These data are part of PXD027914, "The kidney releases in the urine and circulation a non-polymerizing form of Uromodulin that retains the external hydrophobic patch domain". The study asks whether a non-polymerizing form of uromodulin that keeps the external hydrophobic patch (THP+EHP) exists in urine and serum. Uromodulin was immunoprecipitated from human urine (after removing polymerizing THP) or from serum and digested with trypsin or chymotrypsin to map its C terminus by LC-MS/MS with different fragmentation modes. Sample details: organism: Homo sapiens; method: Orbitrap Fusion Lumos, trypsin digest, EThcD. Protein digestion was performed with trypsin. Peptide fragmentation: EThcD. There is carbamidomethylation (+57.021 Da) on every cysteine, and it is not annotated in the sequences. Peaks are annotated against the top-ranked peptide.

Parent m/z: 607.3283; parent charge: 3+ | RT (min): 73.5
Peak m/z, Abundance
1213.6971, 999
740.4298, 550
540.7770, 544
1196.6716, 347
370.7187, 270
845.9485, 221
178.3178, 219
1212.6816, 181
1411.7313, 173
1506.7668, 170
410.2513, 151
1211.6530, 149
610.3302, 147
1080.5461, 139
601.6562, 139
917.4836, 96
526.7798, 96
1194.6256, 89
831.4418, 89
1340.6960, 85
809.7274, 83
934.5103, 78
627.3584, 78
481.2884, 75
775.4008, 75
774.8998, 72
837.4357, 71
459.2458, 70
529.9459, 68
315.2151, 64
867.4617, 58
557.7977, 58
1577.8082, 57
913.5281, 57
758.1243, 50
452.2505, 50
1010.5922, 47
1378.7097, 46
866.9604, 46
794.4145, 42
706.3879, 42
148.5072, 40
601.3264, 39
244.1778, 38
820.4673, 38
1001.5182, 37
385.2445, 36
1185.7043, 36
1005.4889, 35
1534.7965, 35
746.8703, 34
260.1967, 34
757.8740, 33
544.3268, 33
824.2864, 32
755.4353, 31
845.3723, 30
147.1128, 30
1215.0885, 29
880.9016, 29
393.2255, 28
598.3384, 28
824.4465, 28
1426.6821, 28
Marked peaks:
740.4298  y7
540.7770  b10 2+
370.7187  y7 2+
845.9485  c16 2+
1411.7313  z13
1506.7668  c14
410.2513  c4
1211.6530  z11
610.3302  c6
1080.5461  b10
601.6562  precursor-NH3 3+
917.4836  b9
1194.6256  c11
831.4418  z15 2+
1340.6960  z12
934.5103  c9
627.3584  z6
481.2884  c5
775.4008  z14 2+ isotope
774.8998  z14 2+
837.4357  b16 2+
459.2458  b9 2+
315.2151  z3
867.4617  z16 2+ isotope
557.7977  y10 2+
1577.8082  c15
452.2505  y8 2+
1378.7097  c13
866.9604  z16 2+
706.3879  b7
601.3264  precursor-H2O 3+
244.1778  z2
820.4673  c8
1001.5182  z9
260.1967  y2
147.1128  y1
393.2255  b4
Proposed peptide: AALHAELPNYPSPQALK
Reliability: high, 99%
Elemental formula: C83H130N22O24
Precursor error: +0.1 ppm
Share of listed intensity explained: 61%
Backbone bonds with an ion: 15 of 16
Residues the ladder does not order: S12-P13